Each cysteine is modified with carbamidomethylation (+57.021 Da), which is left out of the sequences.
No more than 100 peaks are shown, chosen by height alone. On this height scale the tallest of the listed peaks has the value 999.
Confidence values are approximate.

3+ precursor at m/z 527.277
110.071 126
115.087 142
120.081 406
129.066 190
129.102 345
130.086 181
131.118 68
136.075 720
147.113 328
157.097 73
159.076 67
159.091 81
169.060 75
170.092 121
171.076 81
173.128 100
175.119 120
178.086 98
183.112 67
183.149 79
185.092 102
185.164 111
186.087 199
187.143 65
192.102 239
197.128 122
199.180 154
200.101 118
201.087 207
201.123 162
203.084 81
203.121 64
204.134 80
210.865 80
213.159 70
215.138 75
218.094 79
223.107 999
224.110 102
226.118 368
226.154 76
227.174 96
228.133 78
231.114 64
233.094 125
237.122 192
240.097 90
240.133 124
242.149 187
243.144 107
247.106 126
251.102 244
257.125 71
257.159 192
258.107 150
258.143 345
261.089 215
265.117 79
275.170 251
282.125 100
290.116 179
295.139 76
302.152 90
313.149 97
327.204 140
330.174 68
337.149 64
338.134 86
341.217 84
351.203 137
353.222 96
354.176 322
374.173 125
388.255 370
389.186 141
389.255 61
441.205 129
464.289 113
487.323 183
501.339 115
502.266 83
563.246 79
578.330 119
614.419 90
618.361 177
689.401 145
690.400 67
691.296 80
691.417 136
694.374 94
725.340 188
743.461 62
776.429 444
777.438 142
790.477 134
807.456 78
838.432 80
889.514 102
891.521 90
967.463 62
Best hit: SYSPQQISAMVLQK (0.99)
Molecular formula: C69H114N18O22S; Calculated mass: 1578.8076 Da; Neutral mass: 1578.809 Da; Stretches of unproven order: S1-Y2, P4-Q5
What each peak is: 129.102 y1-H2O | 130.086 y1-NH3 | 136.075 immonium Y | 147.113 y1 | 223.107 a2 | 224.110 a2+i | 233.094 b2-H2O | 251.102 b2 | 257.159 y2-H2O | 258.143 y2-NH3 | 275.170 y2 | 290.116 int SAM | 295.139 int SPQ-H2O | 302.152 int AMV | 313.149 int SPQ | 338.134 b3 | 341.217 int VLQ | 354.176 int PQQ | 388.255 y3 | 389.186 int SAMV | 389.255 y3+i | 441.205 int SPQQ | 487.323 y4 | 563.246 b5 | 618.361 y5 | 689.401 y6 | 690.400 y6+i | 691.296 b6 | 776.429 y7 | 777.438 y7+i | 889.514 y8

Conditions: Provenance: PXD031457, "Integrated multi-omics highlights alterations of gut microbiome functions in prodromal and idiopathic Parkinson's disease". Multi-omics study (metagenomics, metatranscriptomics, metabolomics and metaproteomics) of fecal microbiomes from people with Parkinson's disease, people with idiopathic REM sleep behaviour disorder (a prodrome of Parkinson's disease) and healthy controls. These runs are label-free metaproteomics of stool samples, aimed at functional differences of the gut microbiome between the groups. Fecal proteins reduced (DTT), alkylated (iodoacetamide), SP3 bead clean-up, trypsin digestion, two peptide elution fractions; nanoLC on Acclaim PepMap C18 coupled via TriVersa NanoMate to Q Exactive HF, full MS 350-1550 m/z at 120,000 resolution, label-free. Sample conditions: organism: human gut metagenome; material: feces. Proteins were proteolysed with trypsin. Data were collected on Q Exactive HF.